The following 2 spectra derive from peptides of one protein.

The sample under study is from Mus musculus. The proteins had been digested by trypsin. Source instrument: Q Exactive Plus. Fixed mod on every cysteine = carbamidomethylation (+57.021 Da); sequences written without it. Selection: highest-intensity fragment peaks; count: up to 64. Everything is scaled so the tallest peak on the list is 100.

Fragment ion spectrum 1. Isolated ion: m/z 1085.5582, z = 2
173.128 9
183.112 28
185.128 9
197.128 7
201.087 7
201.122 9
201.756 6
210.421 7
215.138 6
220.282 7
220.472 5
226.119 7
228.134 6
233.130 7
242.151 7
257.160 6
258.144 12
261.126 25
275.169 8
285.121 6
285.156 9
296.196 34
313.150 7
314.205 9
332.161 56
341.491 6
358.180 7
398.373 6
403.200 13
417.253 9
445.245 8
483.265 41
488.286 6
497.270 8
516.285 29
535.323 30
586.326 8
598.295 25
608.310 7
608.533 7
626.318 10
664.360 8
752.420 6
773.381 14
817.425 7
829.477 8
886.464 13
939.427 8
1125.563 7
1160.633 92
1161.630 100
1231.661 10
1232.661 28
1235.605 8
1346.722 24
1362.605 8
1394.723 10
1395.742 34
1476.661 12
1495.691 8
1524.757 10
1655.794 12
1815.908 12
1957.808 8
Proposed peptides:
* ALM(+15.99)IAMEYAPGGTLAEFIQK (fairly high, 90%)
Explained peaks:
ion	m/z
y11+ isotope	1161.630
y11+	1160.633
b3+	332.161
y4+	535.323
b5+	516.285
y2-NH3+	258.144
y13+	1394.723
y12+	1231.661
a4+	417.253
b2+	185.128
b8+	939.427
PGGTLA internal	497.270
y5+	664.360
b4+	445.245
y2+	275.169
PGGT internal	313.150
APG internal	226.119
a5+	488.286
y2-H2O+	257.160

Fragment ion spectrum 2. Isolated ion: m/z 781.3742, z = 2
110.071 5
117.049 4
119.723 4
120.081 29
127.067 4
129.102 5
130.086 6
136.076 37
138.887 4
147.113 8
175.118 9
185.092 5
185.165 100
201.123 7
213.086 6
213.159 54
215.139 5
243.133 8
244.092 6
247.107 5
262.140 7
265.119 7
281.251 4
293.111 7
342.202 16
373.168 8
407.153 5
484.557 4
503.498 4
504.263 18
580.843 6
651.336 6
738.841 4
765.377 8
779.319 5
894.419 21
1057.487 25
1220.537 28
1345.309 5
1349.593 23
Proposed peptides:
* VIEYYENFLEDK (high, 99%)
Explained peaks:
ion	m/z
a2+	185.165
b2+	213.159
imm(Y)	136.076
imm(F)	120.081
y9+	1220.537
y8+	1057.487
y10+	1349.593
y7+	894.419
y4+	504.263
b3+	342.202
y1+	147.113
y3-H2O+	373.168
y6+	765.377
IE internal	243.133
EY-CO internal	265.119
y2+	262.140
EY internal	293.111
y5+	651.336
y1-NH3+	130.086
EN internal	244.092
YEN internal	407.153
y1-H2O+	129.102
IE-CO internal	215.139

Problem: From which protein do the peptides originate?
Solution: Serine/threonine-protein kinase Nek8 (Nek8, Q91ZR4).

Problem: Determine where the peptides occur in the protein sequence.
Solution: VIEYYENFLEDK (63-74), ALMIAMEYAPGGTLAEFIQK (75-94).

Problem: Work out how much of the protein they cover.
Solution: 32 of 698 residues (5%).